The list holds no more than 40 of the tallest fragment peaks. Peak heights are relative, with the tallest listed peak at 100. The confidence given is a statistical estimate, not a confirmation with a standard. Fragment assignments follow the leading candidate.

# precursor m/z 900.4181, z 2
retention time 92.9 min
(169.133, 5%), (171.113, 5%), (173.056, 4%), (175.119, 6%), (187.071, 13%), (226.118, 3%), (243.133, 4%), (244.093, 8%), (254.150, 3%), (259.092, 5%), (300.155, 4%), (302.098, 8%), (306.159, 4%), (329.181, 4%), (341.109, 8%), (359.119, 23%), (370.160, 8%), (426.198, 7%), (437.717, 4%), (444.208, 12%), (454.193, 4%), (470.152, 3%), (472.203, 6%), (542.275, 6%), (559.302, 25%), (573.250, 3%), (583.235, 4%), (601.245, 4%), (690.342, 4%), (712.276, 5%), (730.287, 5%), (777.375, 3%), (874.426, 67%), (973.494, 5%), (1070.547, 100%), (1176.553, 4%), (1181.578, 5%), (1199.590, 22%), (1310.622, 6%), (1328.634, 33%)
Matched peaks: 1070.547 = y10, 874.426 = y8, 1328.634 = y12, 559.302 = y5, 359.119 = b4, 1199.590 = y11, 187.071 = int. GE, 444.208 = a5, 302.098 = b3, 341.109 = b4-H2O, 244.093 = int. GEG, 175.119 = y1, 1310.622 = y12-H2O, 542.275 = y5-NH3, 472.203 = b5, 259.092 = int. EE, 171.113 = int. GI, 973.494 = y9, 712.276 = b7-H2O, 1181.578 = y11-H2O, 730.287 = b7, 173.056 = b2, 454.193 = b5-H2O, 437.717 = y8 2+, 601.245 = b6, 583.235 = b6-H2O, 300.155 = int. EGI, 690.342 = y6, 306.159 = y2, 243.133 = int. IE, 573.250 = a6, 254.150 = int. PGV, 777.375 = y7
Best match: DGEGIEEPVPSMPGVMR, near certain, 99%
Formula: C75H122N20O27S2
Calculated mass: 1798.8230 Da
Intensity explained: 93%
Bond coverage: 13 of 16
From protein: Delta-aminolevulinic acid dehydratase (hemB, Q5LRP9)
Residues: 44-60
Taxon: Ruegeria pomeroyi
Order taken from the database: D1-G2, P13-V15

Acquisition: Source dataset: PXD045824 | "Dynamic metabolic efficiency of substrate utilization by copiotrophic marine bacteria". Species in the dataset: Alteromonas macleodii and Ruegeria pomeroyi DSS-3. Sample conditions: strain: DSS-3; material: cells; medium: glucose + acetate. enzyme=trypsin. The peptides were measured on Orbitrap Fusion.